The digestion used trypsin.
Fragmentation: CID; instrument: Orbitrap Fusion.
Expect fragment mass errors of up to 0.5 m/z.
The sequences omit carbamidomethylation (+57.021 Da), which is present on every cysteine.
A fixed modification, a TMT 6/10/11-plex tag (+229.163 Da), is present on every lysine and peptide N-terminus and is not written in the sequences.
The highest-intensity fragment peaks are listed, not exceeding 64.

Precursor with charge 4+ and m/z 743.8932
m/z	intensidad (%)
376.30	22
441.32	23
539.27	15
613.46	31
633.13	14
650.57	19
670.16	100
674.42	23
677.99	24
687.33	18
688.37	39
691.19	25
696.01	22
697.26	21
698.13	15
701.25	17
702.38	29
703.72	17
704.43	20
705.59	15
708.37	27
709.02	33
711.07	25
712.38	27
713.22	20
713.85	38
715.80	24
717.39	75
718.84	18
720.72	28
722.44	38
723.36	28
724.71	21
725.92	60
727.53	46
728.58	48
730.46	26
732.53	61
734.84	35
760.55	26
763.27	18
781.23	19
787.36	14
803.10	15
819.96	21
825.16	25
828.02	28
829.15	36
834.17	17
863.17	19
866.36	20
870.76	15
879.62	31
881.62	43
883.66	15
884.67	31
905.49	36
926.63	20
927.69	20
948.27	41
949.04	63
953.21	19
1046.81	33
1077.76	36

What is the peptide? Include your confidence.
ICEMAAYFTHSNLQPVHMILVLR
Confidence: very strong, 99%

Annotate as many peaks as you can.
ion	m/z
y5	613.46
y18^3	713.85
y12^2	717.39
b10^2 or y6-17	727.53
y13^2	760.55
b4	763.27
b12^2	828.02
y14^2	829.15
y15^2	879.62
y7	881.62
b13^2	884.67
b6	905.49
y16^2	953.21
b16^2	1046.81
y9	1077.76

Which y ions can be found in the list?
y5, y7, y9, y12, y13, y14, y15, y16 and y18.

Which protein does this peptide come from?
Coatomer subunit alpha (COPA, P53621), residues 1084 to 1106.